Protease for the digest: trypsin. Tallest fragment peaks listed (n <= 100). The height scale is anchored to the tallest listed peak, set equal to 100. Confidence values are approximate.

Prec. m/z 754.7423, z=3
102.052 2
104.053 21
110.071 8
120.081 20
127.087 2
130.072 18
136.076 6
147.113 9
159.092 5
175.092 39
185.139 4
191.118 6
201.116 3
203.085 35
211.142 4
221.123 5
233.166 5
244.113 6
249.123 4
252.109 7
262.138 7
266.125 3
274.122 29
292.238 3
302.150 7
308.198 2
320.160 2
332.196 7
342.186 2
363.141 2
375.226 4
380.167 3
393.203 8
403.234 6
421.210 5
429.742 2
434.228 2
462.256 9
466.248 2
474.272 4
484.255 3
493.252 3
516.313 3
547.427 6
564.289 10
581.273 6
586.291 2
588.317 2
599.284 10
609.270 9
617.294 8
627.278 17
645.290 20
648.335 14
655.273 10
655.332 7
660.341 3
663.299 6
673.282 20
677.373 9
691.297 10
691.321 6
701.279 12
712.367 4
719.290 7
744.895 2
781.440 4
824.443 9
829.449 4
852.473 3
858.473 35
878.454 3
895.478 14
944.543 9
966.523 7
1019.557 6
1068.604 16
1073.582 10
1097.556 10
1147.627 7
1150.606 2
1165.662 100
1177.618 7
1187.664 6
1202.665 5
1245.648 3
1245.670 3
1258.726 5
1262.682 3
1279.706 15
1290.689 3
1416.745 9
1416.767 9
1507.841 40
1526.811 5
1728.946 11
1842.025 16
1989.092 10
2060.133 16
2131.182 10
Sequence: MAAFLALQHNPPLPIWSLDK (confidence 99%)
Precursor error: +0.9 ppm; Matched intensity: 53%; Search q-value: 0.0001; Precursor neutral mass: 2261.205 Da; Order taken from the database: L7-Q8, P12-L13, P14-I15
Fragment annotation:
* 1165.66 = y(10)
* 175.09 = a(2)
* 858.47 = y(7)
* 203.09 = b(2)
* 274.12 = b(3)
* 104.05 = M immonium
* 120.08 = F immonium
* 1068.60 = y(9)
* 1842.03 = y(16)
* 2060.13 = y(18)
* 1279.71 = y(11)
* 648.34 = y(5)
* 1728.95 = y(15)
* 1989.09 = y(17)
* 2131.18 = y(19)
* 1097.56 = b(10)
* 1416.77 = y(12)
* 462.26 = y(4)
* 147.11 = y(1)
* 110.07 = H immonium
* 332.20 = int(AFL)
* 252.11 = int(HN)
* 262.14 = y(2)
* 403.23 = int(AAFL)
* 1526.81 = y(13)-H2O
* 159.09 = W immonium
* 375.23 = y(3)
* 829.45 = y(14)(2+)
* 211.14 = int(PL)
* 712.37 = int(PIWSLD)
* 493.25 = int(LQHN)
* 380.17 = int(QHN)
* 1262.68 = y(11)-NH3
* 484.26 = int(PIWS)
* 266.13 = int(QH)
* 429.74 = y(7)(2+)
* 308.20 = int(PPL)
Likely also present: FTAIEALNVIESAK (2+), giving b(2) 249.12, b(3) 320.16, y(4) 434.23, y(9) 944.54, y(10) 1073.58